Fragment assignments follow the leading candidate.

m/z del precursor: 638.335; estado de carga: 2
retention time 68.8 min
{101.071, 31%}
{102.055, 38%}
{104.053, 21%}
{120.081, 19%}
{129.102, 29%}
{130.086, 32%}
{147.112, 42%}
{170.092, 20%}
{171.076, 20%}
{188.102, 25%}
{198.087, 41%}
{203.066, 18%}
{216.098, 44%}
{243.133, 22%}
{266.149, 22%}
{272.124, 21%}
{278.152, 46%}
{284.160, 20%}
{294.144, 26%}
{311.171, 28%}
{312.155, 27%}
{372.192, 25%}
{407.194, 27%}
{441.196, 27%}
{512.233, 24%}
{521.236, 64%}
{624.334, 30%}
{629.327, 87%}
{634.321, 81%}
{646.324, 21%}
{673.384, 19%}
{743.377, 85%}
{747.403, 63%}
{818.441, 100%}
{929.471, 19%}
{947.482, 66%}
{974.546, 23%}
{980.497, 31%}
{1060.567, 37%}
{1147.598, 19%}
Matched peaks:
147.112	y1+ +K
278.152	y2+ +M
407.194	y3+ +E
521.236	y4+ +N
634.321	y5+ +L
747.403	y6+ +L
818.441	y7+ +A
947.482	y8+ +E
1060.567	y9+ +L
1147.598	y10+ +S
216.098	b2+ +QS
129.102	y1-H2O+
130.086	y1-NH3+
929.471	y8-H2O+
198.087	b2-H2O+
311.171	b3-H2O+
312.155	b3-NH3+
441.196	b4-NH3+
512.233	b5-NH3+
624.334	b6-H2O+
980.497	b9-H2O+
101.071	a1+
188.102	a2+
629.327	precursor-H2O++
243.133	int. LE
102.055	immonium E
104.053	immonium M
Peptide call: QSLEALLNEMK, confident, 99%
Intensity explained: 76%; Backbone bonds with an ion: 10 of 10; Source protein: Dynein heavy chain, cytoplasmic (LOC116299720, A0A6P8I8B9); Neutral mass: 1274.655 Da; Order taken from the database: none

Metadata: Taxon: Actinia fragacea. Sample conditions: material: nematocysts; extract: SDT buffer protein extract, trypsin digest. The protease used was trypsin. Measurements were performed with Q Exactive HF as the instrument.